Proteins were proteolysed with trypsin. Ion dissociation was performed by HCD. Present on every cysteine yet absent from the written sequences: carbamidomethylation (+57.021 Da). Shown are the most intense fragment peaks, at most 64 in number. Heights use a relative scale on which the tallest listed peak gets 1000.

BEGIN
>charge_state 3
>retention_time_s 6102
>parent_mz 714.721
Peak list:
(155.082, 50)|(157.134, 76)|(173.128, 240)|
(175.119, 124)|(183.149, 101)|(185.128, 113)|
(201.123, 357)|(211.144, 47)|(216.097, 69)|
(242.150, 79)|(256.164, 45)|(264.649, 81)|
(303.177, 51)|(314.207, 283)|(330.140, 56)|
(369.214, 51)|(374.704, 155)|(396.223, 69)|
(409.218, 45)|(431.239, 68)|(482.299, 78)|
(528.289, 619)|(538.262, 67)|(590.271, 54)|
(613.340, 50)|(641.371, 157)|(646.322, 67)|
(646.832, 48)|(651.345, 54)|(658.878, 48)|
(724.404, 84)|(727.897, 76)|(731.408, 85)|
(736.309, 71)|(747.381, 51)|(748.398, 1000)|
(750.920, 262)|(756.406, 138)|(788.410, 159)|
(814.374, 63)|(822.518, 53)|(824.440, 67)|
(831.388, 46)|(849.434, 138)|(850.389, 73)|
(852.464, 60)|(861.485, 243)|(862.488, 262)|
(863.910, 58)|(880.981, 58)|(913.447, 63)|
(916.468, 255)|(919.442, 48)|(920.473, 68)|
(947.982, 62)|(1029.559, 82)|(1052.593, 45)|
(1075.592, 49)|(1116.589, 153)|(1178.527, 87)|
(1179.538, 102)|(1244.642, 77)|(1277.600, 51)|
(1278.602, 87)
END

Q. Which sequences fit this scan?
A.
#1 SLLMSVGPIQSLQM(ox)LPQQR, probability 99%

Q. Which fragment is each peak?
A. 173.128 = a2, 175.119 = y1, 201.123 = b2, 264.649 = y4^2, 303.177 = y2, 314.207 = b3, 396.223 = int. GPIQ, 431.239 = y3, 528.289 = y4, 613.340 = b6-H2O, 641.371 = y5, 724.404 = y13-CH4SO^2, 727.897 = y12^2, 756.406 = y13^2, 788.410 = y6, 852.464 = y7-CH4SO, 916.468 = y7, 1029.559 = y8, 1116.589 = y9, 1244.642 = y10

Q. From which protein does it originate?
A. RNA-binding protein 33 (RBM33, Q96EV2), residues 1116 to 1134.

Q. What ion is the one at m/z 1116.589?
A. m/z: 1116.589 | Ion: y9 | Description: the last 9 residues (SLQMLPQQR), charge 1+

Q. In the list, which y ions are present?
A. y1, y2, y3, y4, y5, y6, y7, y8, y9, y10, y12 and y13.